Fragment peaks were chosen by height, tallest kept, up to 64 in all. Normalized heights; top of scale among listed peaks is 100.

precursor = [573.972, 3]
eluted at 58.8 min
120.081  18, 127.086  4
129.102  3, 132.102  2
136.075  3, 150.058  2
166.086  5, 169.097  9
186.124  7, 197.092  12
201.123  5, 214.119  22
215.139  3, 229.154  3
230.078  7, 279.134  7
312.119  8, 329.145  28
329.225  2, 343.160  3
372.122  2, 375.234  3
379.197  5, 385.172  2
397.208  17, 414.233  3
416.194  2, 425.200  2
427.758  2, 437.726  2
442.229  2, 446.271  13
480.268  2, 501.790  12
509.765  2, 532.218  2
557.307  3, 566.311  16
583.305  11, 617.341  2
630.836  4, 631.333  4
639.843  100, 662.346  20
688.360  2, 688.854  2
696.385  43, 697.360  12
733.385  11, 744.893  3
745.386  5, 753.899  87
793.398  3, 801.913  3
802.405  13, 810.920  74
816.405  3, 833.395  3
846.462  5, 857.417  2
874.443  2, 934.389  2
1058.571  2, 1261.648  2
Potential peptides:
1) VNDIFERIASEASRL 99%
Theoretical neutral mass: 1718.8951 Da; Explained intensity: 81%; Bonds covered: 12 of 14; Precursor neutral mass: 1718.894 Da; Residues the ladder does not order: S10-E11, S13-R14
Ion assignments: 639.84: y11^2 | 753.90: y13^2 | 810.92: y14^2 | 696.39: y12^2 | 329.15: b3 | 214.12: b2 | 662.35: y6 | 120.08: immonium F | 566.31: y10^2 | 446.27: y4 | 802.41: y14-NH3^2 | 501.79: y9^2 | 197.09: b2-NH3 | 733.39: y7 | 312.12: b3-NH3 | 186.12: a2 | 230.08: int(ND) | 846.46: y8 | 745.39: y13-NH3^2 | 631.33: y11-NH3^2 | 630.84: y11-H2O^2 | 801.91: y14-H2O^2 | 557.31: y5-H2O | 375.23: y3 | 744.89: y13-H2O^2 | 343.16: int(NDI) | 414.23: a4 | 437.73: b7^2 | 442.23: b4 | 1261.65: y11-NH3 | 857.42: b7-NH3 | 425.20: b4-NH3 | 132.10: y1 | 874.44: b7 | 1058.57: b9

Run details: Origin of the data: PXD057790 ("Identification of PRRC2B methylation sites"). The sample was taken from Homo sapiens. Anti-HA immunoprecipitation from HEK 293T cells; S-trap digestion with chymotrypsin, reduction and alkylation, Oasis HLB cleanup; nanoAcquity nanoLC on Q Exactive Plus, DDA Top10; Proteome Discoverer search for arginine methylation. The sample: strain: HEK 293T; extract: chymotrypsin digest. The digestion used chymotrypsin. Tandem mass spectra were obtained by HCD.